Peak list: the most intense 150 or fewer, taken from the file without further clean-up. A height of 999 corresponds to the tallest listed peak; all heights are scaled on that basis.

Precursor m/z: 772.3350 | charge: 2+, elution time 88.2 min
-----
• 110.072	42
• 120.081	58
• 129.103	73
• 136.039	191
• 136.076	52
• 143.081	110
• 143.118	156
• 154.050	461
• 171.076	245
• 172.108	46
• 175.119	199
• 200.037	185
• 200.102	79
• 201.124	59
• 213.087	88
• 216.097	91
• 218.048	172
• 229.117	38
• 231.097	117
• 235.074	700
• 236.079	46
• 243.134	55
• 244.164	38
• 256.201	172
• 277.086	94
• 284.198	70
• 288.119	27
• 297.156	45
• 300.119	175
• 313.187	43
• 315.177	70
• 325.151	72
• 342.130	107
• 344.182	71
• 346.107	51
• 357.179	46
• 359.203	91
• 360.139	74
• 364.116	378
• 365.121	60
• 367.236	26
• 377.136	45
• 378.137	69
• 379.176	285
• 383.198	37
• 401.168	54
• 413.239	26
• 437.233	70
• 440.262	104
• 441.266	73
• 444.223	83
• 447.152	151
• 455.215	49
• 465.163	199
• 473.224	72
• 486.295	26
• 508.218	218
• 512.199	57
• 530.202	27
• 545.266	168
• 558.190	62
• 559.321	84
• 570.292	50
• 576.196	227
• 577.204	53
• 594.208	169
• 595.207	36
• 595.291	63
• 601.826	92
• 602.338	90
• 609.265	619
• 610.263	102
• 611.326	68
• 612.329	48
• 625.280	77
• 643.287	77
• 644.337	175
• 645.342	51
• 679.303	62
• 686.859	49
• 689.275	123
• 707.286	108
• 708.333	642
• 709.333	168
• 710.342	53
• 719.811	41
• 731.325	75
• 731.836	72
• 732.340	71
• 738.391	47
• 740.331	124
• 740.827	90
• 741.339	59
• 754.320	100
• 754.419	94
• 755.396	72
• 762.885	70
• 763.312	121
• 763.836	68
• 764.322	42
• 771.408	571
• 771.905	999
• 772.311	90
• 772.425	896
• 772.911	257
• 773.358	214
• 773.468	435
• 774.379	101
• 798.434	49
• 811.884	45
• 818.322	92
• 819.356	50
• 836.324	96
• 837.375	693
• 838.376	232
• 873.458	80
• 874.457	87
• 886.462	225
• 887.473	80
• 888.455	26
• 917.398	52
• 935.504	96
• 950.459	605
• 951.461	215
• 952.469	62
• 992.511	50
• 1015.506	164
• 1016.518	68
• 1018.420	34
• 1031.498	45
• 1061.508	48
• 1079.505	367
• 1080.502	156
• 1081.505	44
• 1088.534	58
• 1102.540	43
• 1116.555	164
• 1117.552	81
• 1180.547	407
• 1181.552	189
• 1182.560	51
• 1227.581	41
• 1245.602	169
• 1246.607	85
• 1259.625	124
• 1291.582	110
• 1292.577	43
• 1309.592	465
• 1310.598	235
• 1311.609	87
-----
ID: SM[+15.9949]ETELEVTEGM[+15.9949]R, probability 99%
Elemental formula: C60H102N16O27S2
Error: +0.8 ppm
Bonds covered: 10 of 12
Order taken from the database: S1-M2, G11-M12
Assignments:
175.119: y1 +R
379.176: y3 +GM[+15.9949]
508.218: y4 +E
609.265: y5 +T
708.333: y6 +V
837.375: y7 +E
950.459: y8 +L
1079.505: y9 +E
1180.547: y10 +T
1309.592: y11 +E
235.074: b2 +SM[+15.9949]
364.116: b3 +E
465.163: b4 +T
594.208: b5 +E
707.286: b6 +L
315.177: y3-CH4SO
444.223: y4-CH4SO
545.266: y5-CH4SO
644.337: y6-CH4SO
886.462: y8-CH4SO
1015.506: y9-CH4SO
1116.555: y10-CH4SO
1291.582: y11-H2O
719.811: y12-H2O 2+
171.076: b2-CH4SO
300.119: b3-CH4SO
346.107: b3-H2O
401.168: b4-CH4SO
447.152: b4-H2O
576.196: b5-H2O
689.275: b6-H2O
818.322: b7-H2O
917.398: b8-H2O
740.331: parent-CH4SO 2+
201.124: internal VT
213.087: internal ET-H2O
229.117: internal EV
231.097: internal ET
243.134: internal EL
277.086: internal M[+15.9949]E
288.119: internal TEG
342.130: internal ETE-H2O
344.182: internal TEL
360.139: internal ETE
473.224: internal ETEL
236.079: b2 isotope
365.121: b3 isotope
577.204: b5-H2O isotope
595.207: b5 isotope
610.263: y5 isotope
645.342: y6-CH4SO isotope
709.333: y6 isotope
710.342: y6 2nd isotope
740.827: parent-CH4SO 2+ isotope
838.376: y7 isotope
951.461: y8 isotope
952.469: y8 2nd isotope
1016.518: y9-CH4SO isotope
1080.502: y9 isotope
1081.505: y9 2nd isotope
1117.552: y10-CH4SO isotope
1181.552: y10 isotope
1182.560: y10 2nd isotope
1292.577: y11-H2O isotope
1310.598: y11 isotope
1311.609: y11 2nd isotope

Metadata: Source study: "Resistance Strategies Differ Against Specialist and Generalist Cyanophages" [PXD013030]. Recorded for this sample: organism: Synechococcus; treatment: cyanophage infection. Proteins were digested with trypsin. Spectra were acquired by HCD fragmentation; the instrument was Q Exactive.